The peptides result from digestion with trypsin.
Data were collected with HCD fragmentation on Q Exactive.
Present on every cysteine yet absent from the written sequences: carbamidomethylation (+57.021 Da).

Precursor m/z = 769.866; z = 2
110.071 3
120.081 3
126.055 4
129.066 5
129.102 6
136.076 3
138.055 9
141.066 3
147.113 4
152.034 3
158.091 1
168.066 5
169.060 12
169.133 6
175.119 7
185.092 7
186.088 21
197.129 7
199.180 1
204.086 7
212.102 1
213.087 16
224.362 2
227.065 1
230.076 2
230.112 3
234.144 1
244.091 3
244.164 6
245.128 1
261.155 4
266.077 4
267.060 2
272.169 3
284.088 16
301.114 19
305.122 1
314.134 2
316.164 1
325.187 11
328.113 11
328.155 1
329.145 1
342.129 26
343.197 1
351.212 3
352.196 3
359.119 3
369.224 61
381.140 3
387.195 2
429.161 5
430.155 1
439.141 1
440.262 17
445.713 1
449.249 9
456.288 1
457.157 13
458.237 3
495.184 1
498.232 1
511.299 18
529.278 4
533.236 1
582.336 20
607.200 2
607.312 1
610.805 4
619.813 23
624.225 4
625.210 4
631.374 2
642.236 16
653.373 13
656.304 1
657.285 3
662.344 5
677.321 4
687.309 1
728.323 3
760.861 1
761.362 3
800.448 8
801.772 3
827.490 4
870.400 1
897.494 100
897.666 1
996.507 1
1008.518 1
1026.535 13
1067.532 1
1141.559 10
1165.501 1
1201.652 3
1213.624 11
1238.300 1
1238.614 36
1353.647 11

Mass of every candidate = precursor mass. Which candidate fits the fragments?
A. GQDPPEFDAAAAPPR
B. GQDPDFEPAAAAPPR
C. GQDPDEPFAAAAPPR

(C)
Matched b and y ions: 15 for A, 15 for B and 19 for C.

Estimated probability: 0.99
Peak identities:
- imm F, 120.081
- a2, 158.091
- b2-NH3, 169.060
- y1, 175.119
- internal DP-CO, 185.092
- b2, 186.088
- internal DP, 213.087
- internal QD, 244.091
- internal PF, 245.128
- y2, 272.169
- b3-NH3, 284.088
- b3, 301.114
- internal PFA, 316.164
- internal DPD, 328.113
- internal PDE, 342.129
- y3-H2O, 351.212
- y3-NH3, 352.196
- y3, 369.224
- b4-NH3, 381.140
- y4, 440.262
- y9 2+, 449.249
- internal DPDE, 457.157
- internal PFAAA, 458.237
- b5-H2O, 495.184
- y5, 511.299
- internal PFAAAA, 529.278
- y6, 582.336
- y12-H2O 2+, 610.805
- y12 2+, 619.813
- b6-H2O, 624.225
- b6-NH3, 625.210
- b6, 642.236
- y7, 653.373
- internal PDEPFA, 657.285
- y13 2+, 677.321
- parent-H2O 2+, 760.861
- y8, 800.448
- y9, 897.494
- y10-H2O, 1008.518
- y10, 1026.535
- y11, 1141.559
- y12, 1238.614
- y13, 1353.647